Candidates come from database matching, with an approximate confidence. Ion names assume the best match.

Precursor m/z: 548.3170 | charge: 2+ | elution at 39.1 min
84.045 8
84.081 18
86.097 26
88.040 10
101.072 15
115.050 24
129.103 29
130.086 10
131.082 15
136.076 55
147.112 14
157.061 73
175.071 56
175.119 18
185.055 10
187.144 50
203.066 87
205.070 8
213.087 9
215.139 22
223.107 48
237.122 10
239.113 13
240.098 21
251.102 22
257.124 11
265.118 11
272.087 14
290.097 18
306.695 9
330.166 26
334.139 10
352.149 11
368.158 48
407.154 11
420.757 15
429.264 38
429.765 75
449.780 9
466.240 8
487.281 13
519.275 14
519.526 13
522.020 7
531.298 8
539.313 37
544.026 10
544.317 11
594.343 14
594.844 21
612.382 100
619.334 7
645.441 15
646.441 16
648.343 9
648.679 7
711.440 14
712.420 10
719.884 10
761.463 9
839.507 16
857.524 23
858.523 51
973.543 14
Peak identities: 175.119 is y1; 612.382 is y6; 306.695 is y6^2; 839.507 is y8; 257.124 is b2; 239.113 is b2-18; 240.098 is b2-17; 368.158 is b3-17; 466.240 is b4-18; 101.072 is a1; 539.313 is precursor-18^2; 84.045 is Q-17 immonium; 86.097 is L/I immonium
Match: QQQVPVAGIR
Confidence in the match: 0.90
Modified residues: none
Error: -0.2 ppm
Matched intensity: 23%
Cleavages seen: 3 of 9
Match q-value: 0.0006
Protein match: Mediator of RNA polymerase II transcription subunit 20 (Med20, Q9R0X0)
Organism: Mus musculus

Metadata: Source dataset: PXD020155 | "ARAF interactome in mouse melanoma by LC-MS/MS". In terms of species, the sample is from Mus musculus. The sample: strain: NRAS-mutated mouse melanoma cells; material: cultured melanoma cells; medium: HAM F-12 with 10% fetal bovine serum; extract: anti-ARAF immunoprecipitation, on-bead tryptic digest. Proteins were subjected to digestion with trypsin. For these measurements the instrument was Q Exactive HF-X and fragmentation was done by HCD.